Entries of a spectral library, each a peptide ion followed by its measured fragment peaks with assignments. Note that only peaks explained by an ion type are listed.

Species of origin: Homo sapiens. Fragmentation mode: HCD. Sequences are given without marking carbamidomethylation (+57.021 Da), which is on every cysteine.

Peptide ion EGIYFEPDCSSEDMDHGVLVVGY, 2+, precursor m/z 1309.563
[
187.071/791 "b2"
239.103/576 "y2"
272.160/659 "a3"
300.155/2742 "b3"
334.176/559 "int GIY"
338.169/710 "y3"
435.226/900 "a4"
440.182/1626 "int YFE"
445.209/2583 "b4-H2O"
463.223/1033 "b4"
582.292/1647 "a5"
592.274/1714 "b5-H2O"
610.289/893 "b5"
711.333/1996 "a6"
721.319/599 "b6-H2O"
739.329/1587 "b6"
843.476/768 "y8"
940.390/568 "y17^2+"
1204.571/568 "y11"
1420.628/629 "y13"
1507.685/756 "y14"
1667.698/841 "y15"
1861.768/614 "y17-H2O"
1879.786/10000 "y17"
1990.842/936 "y18-H2O"
2008.816/1646 "y18"
2155.915/1071 "y19"
]
Conf.: 0.99

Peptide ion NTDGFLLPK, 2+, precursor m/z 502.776
[
120.082/1381 "F immonium"
129.103/1560 "y1-H2O"
130.087/549 "y1-NH3"
147.114/1364 "y1"
188.104/3518 "a2"
189.087/179 "int TD-CO"
198.088/567 "b2-H2O"
199.073/902 "b2-NH3"
216.099/3694 "b2"
217.083/451 "int TD"
226.156/2086 "y2-H2O"
244.167/10000 "y2"
313.118/189 "b3-H2O"
314.100/257 "b3-NH3"
318.183/615 "int GFL"
320.126/617 "int DGF"
357.251/1897 "y3"
433.210/1013 "int DGFL"
470.337/1262 "y4"
493.772/426 "p-H2O^2+"
617.409/570 "y5"
630.297/456 "b6-H2O"
631.281/582 "b6-NH3"
674.427/3164 "y6"
743.376/860 "b7-H2O"
744.361/798 "b7-NH3"
789.455/6182 "y7"
890.511/164 "y8"
]
Conf.: 0.99

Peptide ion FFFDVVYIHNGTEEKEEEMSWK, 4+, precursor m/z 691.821
[
110.072/366 "H immonium"
120.081/10000 "F immonium"
129.103/668 "y1-H2O"
130.087/336 "y1-NH3"
136.076/1222 "Y immonium"
147.113/655 "y1"
159.092/503 "W immonium"
187.108/517 "int DV-CO"
215.103/587 "int DV"
219.081/418 "int MS"
235.108/529 "int FD-CO"
263.103/1560 "int FD"
267.150/7134 "a2"
295.145/2256 "b2"
314.172/610 "int DVV"
333.194/511 "y2"
362.171/1760 "int FDV"
420.226/472 "y3"
461.242/486 "int FDVV"
477.238/365 "int DVVY"
551.266/369 "y4"
670.637/398 "y16^3+"
670.972/782 "y16^3+ M+1"
703.664/604 "y17^3+"
736.687/372 "y18^3+"
737.018/959 "y18^3+ M+1"
775.031/580 "y19^3+"
798.845/629 "y13^2+"
799.342/806 "y13^2+ M+1"
809.350/504 "y6"
824.048/1364 "y20^3+"
858.866/473 "y14-NH3^2+"
867.378/1825 "y14^2+"
867.876/2327 "y14^2+ M+1"
923.919/1266 "y15^2+"
924.420/1670 "y15^2+ M+1"
938.396/800 "y7"
996.937/531 "y16-NH3^2+"
1005.454/2817 "y16^2+"
1054.988/1370 "y17^2+"
1104.515/479 "y18^2+"
1162.030/319 "y19^2+"
1162.530/734 "y19^2+ M+1"
]
Conf.: 0.99